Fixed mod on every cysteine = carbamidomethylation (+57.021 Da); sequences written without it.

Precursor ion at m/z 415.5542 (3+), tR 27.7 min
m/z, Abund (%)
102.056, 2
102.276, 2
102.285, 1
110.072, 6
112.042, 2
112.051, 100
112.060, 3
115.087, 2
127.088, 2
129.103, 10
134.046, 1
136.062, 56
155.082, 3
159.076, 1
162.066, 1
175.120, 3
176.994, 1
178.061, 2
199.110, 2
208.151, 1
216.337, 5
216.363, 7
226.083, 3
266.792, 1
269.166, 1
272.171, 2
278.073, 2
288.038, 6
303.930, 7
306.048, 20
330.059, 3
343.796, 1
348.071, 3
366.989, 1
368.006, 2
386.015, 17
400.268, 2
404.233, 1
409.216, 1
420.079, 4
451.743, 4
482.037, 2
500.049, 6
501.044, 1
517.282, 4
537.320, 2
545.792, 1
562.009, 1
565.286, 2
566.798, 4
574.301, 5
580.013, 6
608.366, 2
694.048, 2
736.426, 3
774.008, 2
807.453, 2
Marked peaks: 175.120 -> y1 +R | 272.171 -> y2 +P | 400.268 -> y3 +K | 537.320 -> y4 +H | 269.166 -> y4^2 | 608.366 -> y5 +A | 736.426 -> y7 +GA | 807.453 -> y8 +A | 404.233 -> y8^2 | 517.282 -> y10^2 +PE | 545.792 -> y11^2 +G | 574.301 -> y12^2 +G | 155.082 -> b2 +PG | 565.286 -> y12-H2O^2 | 127.088 -> a2 | 102.056 -> Imm-E | 110.072 -> Imm-H
Best hit: PGGPEAGAAHKPR
Confidence in the match: 0.90
Modified residues: none
Calculated mass: 1243.6422 Da
Precursor mass error: -1.1 ppm
Explained intensity: 12%
Bond coverage: 10 of 12
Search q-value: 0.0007
Order taken from the database: P4-E5, G7-A8

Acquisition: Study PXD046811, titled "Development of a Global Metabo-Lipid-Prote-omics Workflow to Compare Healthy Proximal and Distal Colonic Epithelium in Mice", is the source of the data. The sample originates from Mus musculus. The sample: genotype: wild type; health: healthy. The peptides result from digestion with trypsin. The peptide ions were fragmented by HCD; the mass spectrometer was Q Exactive HF-X.